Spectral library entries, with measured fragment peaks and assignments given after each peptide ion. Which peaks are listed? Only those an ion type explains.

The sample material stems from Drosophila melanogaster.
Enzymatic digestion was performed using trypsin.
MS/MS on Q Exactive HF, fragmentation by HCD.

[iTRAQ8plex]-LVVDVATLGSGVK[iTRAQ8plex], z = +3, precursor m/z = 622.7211
143.117	64	VA-CO internal
145.059	23	GS internal
155.080	49	AT-H2O internal
171.111	43	VA internal
173.090	35	AT internal
187.106	90	VD-CO internal
187.143	162	TL-CO internal
215.100	239	VD internal
215.137	80	TL internal
254.147	44	VAT-H2O internal
272.157	31	VAT internal
305.207	167	cleaved tag
314.165	74	VVD internal
418.289	577	b1
451.311	599	y1
517.359	517	b2
550.375	125	y2
607.401	155	y3
616.424	169	b3
694.429	131	y4
731.449	999	b4
751.452	354	y5
802.525	30	a5
830.514	226	b5
864.544	32	y6
901.552	165	b6
984.593	251	b7-H2O
1002.591	36	b7
ID confidence: near certain

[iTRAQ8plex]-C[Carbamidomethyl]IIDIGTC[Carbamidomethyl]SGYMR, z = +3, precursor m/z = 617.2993
104.053	56	M immonium
112.087	48	R-NH3 immonium
133.043	232	C(cam) immonium
136.075	392	Y immonium
157.108	39	y1-H2O
158.092	173	y1-NH3
175.118	576	y1
289.130	110	y2-NH3
305.208	313	cleaved tag
306.159	46	y2
437.242	120	a1
457.184	115	y8-H2O++
465.238	999	b1
526.241	120	y4
550.327	123	a2
578.320	408	b2
613.273	260	y5
691.405	98	b3
773.302	121	y6
806.429	422	b4
874.345	42	y7
913.359	159	y8-H2O
931.370	279	y8
1159.469	44	y10
ID confidence: near certain

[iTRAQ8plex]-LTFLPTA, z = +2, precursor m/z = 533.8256
191.101	696	y2
288.153	975	y3
305.207	210	cleaved tag
418.290	891	b1
501.327	640	b2-H2O
519.337	270	b2
638.402	188	a3
648.391	283	b3-H2O
666.402	999	b3
ID confidence: near certain

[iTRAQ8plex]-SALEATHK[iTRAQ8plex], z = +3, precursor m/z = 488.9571
102.055	221	E immonium
110.071	999	H immonium
305.209	161	cleaved tag
392.239	64	b1
451.315	315	y1
463.277	149	b2
576.358	55	b3
588.373	62	y2
671.398	67	y3-H2O
705.401	73	b4
ID confidence: near certain

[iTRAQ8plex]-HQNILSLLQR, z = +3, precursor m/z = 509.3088
101.071	523	Q immonium
110.072	999	H immonium
112.087	47	R-NH3 immonium
158.092	30	y1-NH3
173.129	33	LS-CO internal
175.119	332	y1
183.114	27	LS-H2O internal
199.180	29	IL-CO internal
201.124	91	LS internal
227.175	30	IL internal
242.150	51	LQ internal
243.109	33	QN internal
286.149	46	y2-NH3
296.195	90	ILS-H2O internal
303.176	31	y2
314.206	44	ILS internal
342.690	28	b3++
399.232	29	b4++
414.274	165	a1
416.258	46	y3
442.268	411	b1
529.344	43	y4
616.379	346	y5
684.367	31	b3
729.462	280	y6
ID confidence: near certain